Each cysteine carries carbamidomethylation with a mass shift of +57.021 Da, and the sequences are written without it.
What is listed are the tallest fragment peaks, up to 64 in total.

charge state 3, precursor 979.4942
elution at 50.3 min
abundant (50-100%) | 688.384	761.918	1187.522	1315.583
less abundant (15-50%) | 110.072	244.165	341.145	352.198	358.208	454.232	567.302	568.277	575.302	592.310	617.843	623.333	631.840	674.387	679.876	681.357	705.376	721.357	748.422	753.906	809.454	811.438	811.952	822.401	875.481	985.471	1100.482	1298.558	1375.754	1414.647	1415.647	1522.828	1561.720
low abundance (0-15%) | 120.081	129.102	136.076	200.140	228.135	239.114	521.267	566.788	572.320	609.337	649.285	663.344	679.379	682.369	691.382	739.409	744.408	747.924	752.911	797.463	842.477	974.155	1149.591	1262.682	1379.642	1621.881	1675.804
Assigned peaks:
y2 +PK 244.165
y3 +N 358.208
y4 +Y 521.267
y5 +A 592.310
y6 +E 721.357
y7 +T 822.401
y8 +Y 985.471
y9 +D 1100.482
y10 +S 1187.522
y11 +Q 1315.583
y12 +V 1414.647
y13 +F 1561.720
b3 +LTH 352.198
b5 +TD 568.277
b6 +L 681.357
b7 +K 809.454
b10 +PEN 1149.591
b10(2+) 575.302
b11 +I 1262.682
b11(2+) 631.840
b12 +L 1375.754
b12(2+) 688.384
b13 +F 1522.828
b13(2+) 761.918
b14 +V 1621.881
b15(2+) +Q 875.481
y1-H2O 129.102
y11-NH3 1298.558
y11-H2O(2+) 649.285
b6-H2O 663.344
b10-NH3(2+) 566.788
b11-NH3(2+) 623.333
b12-H2O(2+) 679.379
b12-NH3(2+) 679.876
b13-H2O(2+) 752.911
internal NI-CO 200.140
internal NI 228.135
internal TH 239.114
internal PEN 341.145
internal PENI 454.232
immonium H 110.072
immonium F 120.081
immonium Y 136.076
y12 M+1 1415.647
Match: LTHTDLKPENILFVQSDYTEAYNPK [high, 99%]
Elemental formula: C133H202N32O43 | Theoretical neutral mass: 2935.4604 Da | Error: +0.1 ppm | Backbone bonds with an ion: 18 of 24 | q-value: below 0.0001 | From protein: Dual specificity protein kinase CLK1 (CLK1, P49759) | Residues: 284-308 | Species: Homo sapiens | Measured neutral mass: 2935.461 Da | Order not shown by the fragments: L1-H3, T4-D5, P8-N10, P24-K25

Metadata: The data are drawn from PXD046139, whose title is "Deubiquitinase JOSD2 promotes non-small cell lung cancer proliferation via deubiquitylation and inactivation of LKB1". The sample was taken from Homo sapiens. Conditions of this sample: material: cell lysate affinity pull-down. Protease: trypsin. Acquired on Q Exactive Plus with HCD.